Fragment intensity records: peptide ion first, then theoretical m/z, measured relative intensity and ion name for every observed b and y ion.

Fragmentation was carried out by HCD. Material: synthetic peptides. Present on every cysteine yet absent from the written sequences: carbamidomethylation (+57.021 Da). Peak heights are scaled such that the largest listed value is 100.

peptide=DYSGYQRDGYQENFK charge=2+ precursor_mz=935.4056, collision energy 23
-----
877.892[100%] = y14²⁺
885.410[23%] = y7
985.401[23%] = b8
862.353[18%] = b14²⁺
408.224[13%] = y3
796.360[12%] = y13²⁺
294.181[11%] = y2
147.113[7%] = y1
537.267[7%] = y4
752.844[7%] = y12²⁺
788.819[6%] = b13²⁺
1205.486[6%] = b10
1333.544[6%] = b11
870.374[5%] = b7
665.325[4%] = y5
1000.437[4%] = y8
279.098[2%] = b2
586.214[2%] = b5
724.334[2%] = y11²⁺
1042.422[1%] = b9
-----

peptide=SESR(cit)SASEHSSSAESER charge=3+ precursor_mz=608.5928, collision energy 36
-----
682.290[100%] = y13²⁺
852.369[96%] = y8
217.082[75%] = b2
765.337[52%] = y7
495.218[42%] = y9²⁺
989.428[42%] = y9
603.255[27%] = y11²⁺
638.774[23%] = y12²⁺
678.305[22%] = y6
175.119[18%] = y1
391.194[16%] = y3
591.273[13%] = y5
1205.503[12%] = y11
1118.471[10%] = y10
304.114[9%] = b3
520.236[9%] = y4
1363.572[8%] = y13
804.348[7%] = y15²⁺
1276.540[6%] = y12
559.739[5%] = y10²⁺
835.343[2%] = b8
304.162[1%] = y2
-----

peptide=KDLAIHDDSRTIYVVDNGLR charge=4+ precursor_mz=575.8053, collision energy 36
-----
459.267[100%] = y4
574.294[92%] = y5
673.363[65%] = y6
696.883[56%] = y12²⁺
811.910[46%] = y14²⁺
880.440[42%] = y15²⁺
587.296[41%] = y15³⁺
764.891[39%] = b13²⁺
175.119[31%] = y1
683.360[29%] = b12²⁺
754.397[22%] = y13²⁺
345.224[19%] = y3
772.431[19%] = y7
541.334[17%] = b5
576.294[15%] = b10²⁺
814.426[15%] = b14²⁺
428.250[13%] = b4
935.495[12%] = y8
626.818[11%] = b11²⁺
972.500[10%] = y17²⁺
244.129[9%] = b2
455.909[9%] = b12³⁺
510.263[9%] = b13³⁺
936.982[9%] = y16²⁺
357.213[8%] = b3
724.706[8%] = y19³⁺
339.700[5%] = b6²⁺
648.669[5%] = y17³⁺
288.203[4%] = y2
686.364[4%] = y18³⁺
908.447[4%] = b8
1048.579[4%] = y9
1149.626[4%] = y10
624.990[3%] = y16³⁺
418.214[2%] = b11³⁺
454.727[2%] = b8²⁺
678.393[2%] = b6
397.214[1%] = b7²⁺
709.367[1%] = b19³⁺
863.960[1%] = b15²⁺
921.473[1%] = b16²⁺
978.495[1%] = b17²⁺
-----

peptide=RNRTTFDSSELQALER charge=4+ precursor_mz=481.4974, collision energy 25
-----
597.779[100%] = b10²⁺
488.283[36%] = y4
654.321[30%] = b11²⁺
616.341[18%] = y5
417.246[13%] = y3
533.257[11%] = b9²⁺
718.350[8%] = b12²⁺
304.162[6%] = y2
446.225[5%] = b7²⁺
489.741[5%] = b8²⁺
175.119[3%] = y1
753.868[3%] = b13²⁺
308.674[2%] = y5²⁺
365.216[2%] = y6²⁺
729.425[2%] = y6
209.126[1%] = y3²⁺
244.645[1%] = y4²⁺
502.915[1%] = b13³⁺
-----